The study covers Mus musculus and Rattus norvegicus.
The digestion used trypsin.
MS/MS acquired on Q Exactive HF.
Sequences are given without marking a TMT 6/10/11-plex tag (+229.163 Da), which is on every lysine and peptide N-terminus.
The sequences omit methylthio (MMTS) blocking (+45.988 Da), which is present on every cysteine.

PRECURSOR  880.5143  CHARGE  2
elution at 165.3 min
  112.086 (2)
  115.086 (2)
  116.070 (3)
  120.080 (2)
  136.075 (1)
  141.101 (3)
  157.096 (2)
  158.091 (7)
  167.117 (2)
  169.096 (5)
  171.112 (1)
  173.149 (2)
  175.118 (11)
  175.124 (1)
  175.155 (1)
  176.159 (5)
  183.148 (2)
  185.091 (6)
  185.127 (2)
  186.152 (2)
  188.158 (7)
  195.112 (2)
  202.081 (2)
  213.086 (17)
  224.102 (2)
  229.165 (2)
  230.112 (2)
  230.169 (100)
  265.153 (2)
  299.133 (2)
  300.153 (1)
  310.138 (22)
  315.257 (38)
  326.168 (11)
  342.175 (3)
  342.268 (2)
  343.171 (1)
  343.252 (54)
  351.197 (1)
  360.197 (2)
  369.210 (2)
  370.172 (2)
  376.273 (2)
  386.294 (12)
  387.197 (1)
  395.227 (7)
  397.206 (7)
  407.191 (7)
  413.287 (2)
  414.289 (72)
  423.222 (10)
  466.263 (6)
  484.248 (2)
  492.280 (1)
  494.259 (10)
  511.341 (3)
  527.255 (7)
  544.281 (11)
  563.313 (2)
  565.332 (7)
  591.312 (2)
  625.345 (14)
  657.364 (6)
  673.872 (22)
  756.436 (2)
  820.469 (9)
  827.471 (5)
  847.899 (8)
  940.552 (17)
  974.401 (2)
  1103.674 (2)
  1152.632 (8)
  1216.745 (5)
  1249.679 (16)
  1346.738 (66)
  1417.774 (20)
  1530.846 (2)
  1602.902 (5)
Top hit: LAPPPDLAVLPSGGAR - 99%
Modified residues: only the fixed ones
Chemical formula: C77[13C]4H135N20[15N]O22
Monoisotopic mass: 1759.0195 Da
Mass error: -3.1 ppm
Explained intensity: 87%
Bonds covered: 11 of 15
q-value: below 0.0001
Source protein: Growth/differentiation factor 15 (Gdf15, Q9Z0J6)
Residues: 159-174
Measured neutral mass: 1759.014 Da
Order not fixed by the main ion series: P5-D6, P11-S12, G13-A15
Explained peaks: {"y1": 175.118, "y4": 360.197, "y6": 544.281, "y7": 657.364, "y8": 756.436, "y9": 827.471, "y10": 940.552, "y12": 1152.632, "y13": 1249.679, "y13 2+": 625.345, "y14": 1346.738, "y14 2+": 673.872, "y15": 1417.774, "b1": 343.252, "b2": 414.289, "b3": 511.341, "b6": 820.469, "b10": 1216.745, "y1-NH3": 158.091, "y4-NH3": 343.171, "y6-NH3": 527.255, "a1": 315.257, "a2": 386.294, "int(AP-CO)": 141.101, "int(PS-CO)": 157.096, "int(PP-CO)": 167.117, "int(AP)": 169.096, "int(AV)": 171.112, "int(PS)": 185.091, "int(LA)": 185.127, "int(PP)": 195.112, "int(SGG)": 202.081, "int(PD)": 213.086, "int(PSGG)": 299.133, "int(DLA)": 300.153, "int(PPD)": 310.138, "int(PDL)": 326.168, "int(PSGGA)": 370.172, "int(PDLA)": 397.206, "int(PPPD)": 407.191, "int(PPDL)": 423.222, "int(PPDLA)": 494.259, "int(PPPDLA)": 591.312, "R-NH3 immonium": 112.086, "whole tag": 230.169}